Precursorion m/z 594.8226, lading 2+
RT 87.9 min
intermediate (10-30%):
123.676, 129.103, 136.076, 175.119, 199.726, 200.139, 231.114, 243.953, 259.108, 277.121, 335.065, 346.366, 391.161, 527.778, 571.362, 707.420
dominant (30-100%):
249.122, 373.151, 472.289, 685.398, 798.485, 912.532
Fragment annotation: 175.119: y1, 249.122: a2, 259.108: b2-H2O, 277.121: b2, 373.151: b3-H2O, 391.161: b3, 472.289: y4, 571.362: y5, 685.398: y6, 798.485: y7, 912.532: y8
Candidate: EFNINVPSLR [firm]
Elemental formula: C53H85N15O16
Calculated monoisotopic mass: 1187.6299 Da
Share of listed intensity explained: 72%

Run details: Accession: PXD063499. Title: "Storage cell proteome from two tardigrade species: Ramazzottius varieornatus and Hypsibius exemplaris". Species listed for the study: Ramazzottius varieornatus and Hypsibius exemplaris. The sample: material: storage cells; treatment: starved 48 h. Digestion of the proteins employed trypsin. The instrument was Orbitrap Exploris 480, and the fragmentation method was HCD.